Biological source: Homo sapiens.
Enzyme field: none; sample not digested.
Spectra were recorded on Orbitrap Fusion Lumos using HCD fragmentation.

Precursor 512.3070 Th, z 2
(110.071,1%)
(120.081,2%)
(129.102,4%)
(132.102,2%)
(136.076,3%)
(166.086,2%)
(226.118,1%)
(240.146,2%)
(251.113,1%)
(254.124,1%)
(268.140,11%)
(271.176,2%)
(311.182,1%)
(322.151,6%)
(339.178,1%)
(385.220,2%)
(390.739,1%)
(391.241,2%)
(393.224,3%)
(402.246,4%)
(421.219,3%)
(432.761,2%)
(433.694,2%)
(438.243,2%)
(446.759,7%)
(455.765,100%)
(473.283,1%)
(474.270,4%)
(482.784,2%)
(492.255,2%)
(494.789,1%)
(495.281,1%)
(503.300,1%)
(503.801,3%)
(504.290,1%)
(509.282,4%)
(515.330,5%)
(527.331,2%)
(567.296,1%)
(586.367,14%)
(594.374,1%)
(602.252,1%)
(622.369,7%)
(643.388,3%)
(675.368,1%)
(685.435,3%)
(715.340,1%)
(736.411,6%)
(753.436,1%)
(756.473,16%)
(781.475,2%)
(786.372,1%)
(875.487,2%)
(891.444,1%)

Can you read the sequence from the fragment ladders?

A neutral mass of 1022.599 Da follows from the precursor at m/z 512.3070 with charge 2+.

Start at 19.018 (water plus a proton) and follow the y series from the C-terminus:
y1 132.102: +113.084 = L/I
y3 402.246: +270.144 = a gap (could be N + R, in either order)
y4 515.330: +113.084 = L/I
y5 586.367: +71.037 = A
y6 685.435: +99.068 = V
y7 756.473: +71.038 = A
Remaining mass between the last y ion and MH+: 267.13 = a gap (residues unknown)

b series, N-terminal end first, starting from the mass of a proton (1.007):
b 268.140: +267.133 = a gap (residues unknown)
b 339.178: +71.038 = A
b 438.243: +99.065 = V
b 509.282: +71.039 = A
b 622.369: +113.087 = L/I
b 736.411: +114.042 = N
MH+ less water exceeds the last b ion by 269.19, corresponding to a gap (could be L/I + R, in either order)

The complement of y 132.102 lies 156.10 from b 736.411: R

From these steps alone: [267.133]AVALNRL. L = Leu or Ile.

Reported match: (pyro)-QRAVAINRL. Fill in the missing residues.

267.133 = (pyro)-QR (calculated 267.133)
Calculated mass 1022.599 Da; observed 1022.599 Da.

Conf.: 0.99
Annotated peaks:
* 132.102 = y1
* 240.146 = a2
* 251.113 = b2-NH3
* 268.140 = b2
* 271.176 = y2-NH3
* 311.182 = a3
* 322.151 = b3-NH3
* 339.178 = b3
* 385.220 = y3-NH3
* 402.246 = y3
* 421.219 = b4-NH3
* 438.243 = b4
* 446.759 = b8^2
* 492.255 = b5-NH3
* 503.300 = p-H2O^2
* 509.282 = b5
* 515.330 = y4
* 586.367 = y5
* 594.374 = a6
* 622.369 = b6
* 685.435 = y6
* 736.411 = b7
* 756.473 = y7
* 875.487 = b8-NH3